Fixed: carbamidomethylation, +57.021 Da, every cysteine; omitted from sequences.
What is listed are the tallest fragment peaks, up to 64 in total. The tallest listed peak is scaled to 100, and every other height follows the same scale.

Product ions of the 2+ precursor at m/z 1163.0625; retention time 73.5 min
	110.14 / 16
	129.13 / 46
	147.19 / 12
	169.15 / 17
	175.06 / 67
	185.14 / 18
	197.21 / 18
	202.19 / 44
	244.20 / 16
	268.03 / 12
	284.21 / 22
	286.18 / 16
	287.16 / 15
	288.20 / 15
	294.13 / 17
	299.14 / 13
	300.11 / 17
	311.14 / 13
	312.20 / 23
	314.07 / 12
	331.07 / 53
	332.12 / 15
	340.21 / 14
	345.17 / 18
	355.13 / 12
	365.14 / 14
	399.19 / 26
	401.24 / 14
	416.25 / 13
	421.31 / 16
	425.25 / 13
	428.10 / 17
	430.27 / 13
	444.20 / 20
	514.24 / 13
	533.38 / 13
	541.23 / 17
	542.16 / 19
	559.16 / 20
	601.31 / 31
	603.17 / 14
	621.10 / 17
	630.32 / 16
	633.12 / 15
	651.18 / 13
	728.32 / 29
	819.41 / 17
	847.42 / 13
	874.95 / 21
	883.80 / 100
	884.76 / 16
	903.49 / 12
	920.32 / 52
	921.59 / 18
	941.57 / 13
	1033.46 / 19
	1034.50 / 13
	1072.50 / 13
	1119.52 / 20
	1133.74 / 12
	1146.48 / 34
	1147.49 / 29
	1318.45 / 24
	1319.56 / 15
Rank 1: SNELDPVN(deam)HGDLITSMGQLQR 95%
PTMs: deamidation on N8
Intensity explained: 49%
Bonds covered: 13 of 20
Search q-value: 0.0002
Precursor neutral mass: 2324.110 Da
Stretches of unproven order: P6-N8, H9-D11, S15-M16, G17-Q18, L19-Q20
Assignments:
  883.80 y16++
  175.06 y1+
  331.07 b3+
  920.32 y8+
  202.19 b2+
  1146.48 y10+
  601.31 y5+
  1147.49 y10+ isotope
  728.32 y13++
  399.19 y3-NH3+
  1119.52 y20++
  444.20 b4+
  559.16 b5+
  542.16 b5-NH3+
  1033.46 y9+
  819.41 y7+
  541.23 b5-H2O+
  110.14 imm H
  416.25 y3+
  941.57 y17++
  1034.50 y9+ isotope
  314.07 b3-NH3+

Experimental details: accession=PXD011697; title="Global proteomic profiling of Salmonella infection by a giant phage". The specimen is from Salmonella phage SPN3US. Conditions of this sample: material: cells; medium: M9CA medium with glucose. Digestion was done with trypsin. The measurements were made on Orbitrap Fusion Lumos. Fragment tolerance: 0.5 m/z.